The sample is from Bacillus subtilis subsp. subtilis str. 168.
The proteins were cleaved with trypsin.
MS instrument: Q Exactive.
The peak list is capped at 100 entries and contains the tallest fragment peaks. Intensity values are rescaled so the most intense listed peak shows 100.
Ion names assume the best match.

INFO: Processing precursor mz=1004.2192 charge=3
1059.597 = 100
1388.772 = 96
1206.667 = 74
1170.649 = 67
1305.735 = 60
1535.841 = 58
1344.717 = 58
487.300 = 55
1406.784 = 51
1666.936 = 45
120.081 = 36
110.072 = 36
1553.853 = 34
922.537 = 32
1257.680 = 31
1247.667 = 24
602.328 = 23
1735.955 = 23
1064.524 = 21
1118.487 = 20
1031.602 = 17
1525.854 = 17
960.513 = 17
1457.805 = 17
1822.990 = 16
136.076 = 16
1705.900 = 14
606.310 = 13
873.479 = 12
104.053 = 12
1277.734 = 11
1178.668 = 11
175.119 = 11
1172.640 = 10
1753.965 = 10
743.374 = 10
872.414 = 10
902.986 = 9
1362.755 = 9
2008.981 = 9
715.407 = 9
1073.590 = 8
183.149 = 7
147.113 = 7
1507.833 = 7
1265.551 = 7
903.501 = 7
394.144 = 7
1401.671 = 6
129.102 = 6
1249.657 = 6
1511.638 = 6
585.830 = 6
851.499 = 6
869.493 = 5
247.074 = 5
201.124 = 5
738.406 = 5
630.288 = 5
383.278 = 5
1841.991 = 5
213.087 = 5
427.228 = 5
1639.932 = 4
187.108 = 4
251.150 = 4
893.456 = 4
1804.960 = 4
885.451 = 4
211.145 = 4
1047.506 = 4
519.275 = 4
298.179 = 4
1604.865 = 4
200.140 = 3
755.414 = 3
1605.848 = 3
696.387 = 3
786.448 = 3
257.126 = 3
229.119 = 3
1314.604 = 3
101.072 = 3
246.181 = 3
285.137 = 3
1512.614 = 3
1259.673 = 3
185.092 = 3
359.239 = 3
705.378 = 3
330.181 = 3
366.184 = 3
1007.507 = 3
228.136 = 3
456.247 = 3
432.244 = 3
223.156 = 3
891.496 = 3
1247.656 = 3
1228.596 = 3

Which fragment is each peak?
H immonium 110.072
F immonium 120.081
y(1) 175.119
int(PL-CO) 183.149
int(SP) 185.092
int(VT) 201.124
int(PL) 211.145
int(IN[Deamidated]) 229.119
int(HF) 285.137
int(SPL) 298.179
y(3) 359.239
b(3) 383.278
int(PLSSA) 456.247
y(5) 487.300
y(12)++ 585.830
y(6) 602.328
y(7) 715.407
b(6) 738.406
y(8) 786.448
b(7) 851.499
y(9) 873.479
y(18)++ 902.986
b(8) 922.537
y(10) 960.513
a(9) 1031.602
b(9) 1059.597
y(11) 1073.590
y(12) 1170.649
a(10) 1178.668
b(10) 1206.667
y(13) 1257.680
a(11) 1277.734
b(11) 1305.735
y(14) 1344.717
b(12)-H2O 1388.772
b(12) 1406.784
y(15) 1457.805
a(13) 1525.854
b(13)-H2O 1535.841
b(13) 1553.853
y(16) 1604.865
b(14) 1666.936
y(17) 1705.900
b(15)-H2O 1735.955
b(15) 1753.965
y(18) 1804.960
b(16)-H2O 1822.990

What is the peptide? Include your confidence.
LIRPEEIAHFVTFLSSPLSSAIN[Deamidated]GAALR
Confidence: 99%
Also possible: n/a

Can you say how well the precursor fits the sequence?
Compared with the calculated m/z (1004.2169), the error amounts to +2.3 ppm.

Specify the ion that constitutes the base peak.
m/z 1059.597 represents b(9), namely the first 9 residues (LIRPEEIAH), charge 1+.

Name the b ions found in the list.
b3, b6, b7, b8, b9, b10, b11, b12, b13, b14 and b15.

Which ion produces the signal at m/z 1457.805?
m/z 1457.805 is identified as y(15), representing the last 15 residues (LSSPLSSAINGAALR), charge 1+.